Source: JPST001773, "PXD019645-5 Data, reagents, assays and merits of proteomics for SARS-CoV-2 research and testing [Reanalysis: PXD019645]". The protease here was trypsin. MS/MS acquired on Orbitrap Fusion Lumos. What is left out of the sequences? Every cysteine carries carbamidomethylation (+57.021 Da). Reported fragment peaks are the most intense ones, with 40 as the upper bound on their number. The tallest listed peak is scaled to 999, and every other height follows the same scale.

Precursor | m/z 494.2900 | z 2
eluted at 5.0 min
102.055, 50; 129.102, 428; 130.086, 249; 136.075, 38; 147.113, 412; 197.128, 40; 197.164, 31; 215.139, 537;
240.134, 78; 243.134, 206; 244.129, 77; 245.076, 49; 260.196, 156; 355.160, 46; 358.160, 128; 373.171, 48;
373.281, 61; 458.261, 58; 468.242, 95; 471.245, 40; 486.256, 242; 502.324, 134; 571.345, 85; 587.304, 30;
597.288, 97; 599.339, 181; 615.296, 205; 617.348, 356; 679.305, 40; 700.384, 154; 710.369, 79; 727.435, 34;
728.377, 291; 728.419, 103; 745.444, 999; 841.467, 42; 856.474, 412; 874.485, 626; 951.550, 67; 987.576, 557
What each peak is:
y(6) 745.44
y(7) 874.49
prec 987.58
a(2) 215.14
y(1)-18 129.10
y(1) 147.11
y(7)-18 856.47
y(5) 617.35
b(6) 728.38
y(1)-17 130.09
b(4) 486.26
b(2) 243.13
b(5) 615.30
y(5)-18 599.34
y(2) 260.20
a(6) 700.38
y(4) 502.32
int. DEI 358.16
y(6)-17 728.42
b(5)-18 597.29
b(4)-18 468.24
b(6)-18 710.37
int. KD 244.13
y(3) 373.28
a(4) 458.26
immonium E 102.06
int. DE 245.08
int. EKD 373.17
int. EKD-18 355.16
b(7) 841.47
int. DEII 471.25
y(6)-18 727.44
a(5) 587.30
Rank 1: LEKDEIIK (0.99)
Mods: none | Theoretical neutral mass: 986.5648 Da | Error: +0.6 ppm | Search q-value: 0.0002 | Observed mass: 986.565 Da | Stretches of unproven order: none